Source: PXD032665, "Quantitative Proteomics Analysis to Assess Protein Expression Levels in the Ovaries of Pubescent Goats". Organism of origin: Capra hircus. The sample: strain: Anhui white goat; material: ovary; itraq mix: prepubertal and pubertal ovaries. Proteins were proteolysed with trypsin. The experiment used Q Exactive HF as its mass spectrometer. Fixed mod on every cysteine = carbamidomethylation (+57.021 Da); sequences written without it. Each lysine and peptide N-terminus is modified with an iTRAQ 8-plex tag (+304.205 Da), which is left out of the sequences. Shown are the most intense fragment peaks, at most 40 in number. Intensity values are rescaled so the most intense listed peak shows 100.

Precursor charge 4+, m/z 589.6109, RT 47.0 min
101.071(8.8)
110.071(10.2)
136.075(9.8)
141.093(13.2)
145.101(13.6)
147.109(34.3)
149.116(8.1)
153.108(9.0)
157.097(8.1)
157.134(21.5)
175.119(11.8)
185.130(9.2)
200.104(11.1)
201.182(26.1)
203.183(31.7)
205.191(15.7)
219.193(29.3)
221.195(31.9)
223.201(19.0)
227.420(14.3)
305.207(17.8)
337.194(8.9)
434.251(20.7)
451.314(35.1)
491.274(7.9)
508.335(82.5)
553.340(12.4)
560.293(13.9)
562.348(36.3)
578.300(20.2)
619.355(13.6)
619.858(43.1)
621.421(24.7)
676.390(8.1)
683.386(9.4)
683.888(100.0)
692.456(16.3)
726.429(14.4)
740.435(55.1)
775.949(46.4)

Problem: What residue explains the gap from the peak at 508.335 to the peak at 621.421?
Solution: The spacing of 113.086 matches leucine or isoleucine (L/I), whose residue mass is 113.084.

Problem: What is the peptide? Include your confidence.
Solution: EGSLKDQLALAIGK
How sure: 99%

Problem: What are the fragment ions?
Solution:
451.31 y1
508.34 y2
621.42 y3
692.46 y4
434.25 b1
491.27 b2
578.30 b3
562.35 b5^2+
619.86 b6^2+
683.89 b7^2+
740.44 b8^2+
775.95 b9^2+
560.29 b3-H2O
553.34 b5-H2O^2+
676.39 internal-KDQ
101.07 imm Q

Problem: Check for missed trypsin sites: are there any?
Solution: Cleavage did not occur after K5; the total is 1.

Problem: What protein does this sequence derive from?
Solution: Elongation factor Ts, mitochondrial (TSFM, A0A452EIT0), residues 195 to 208.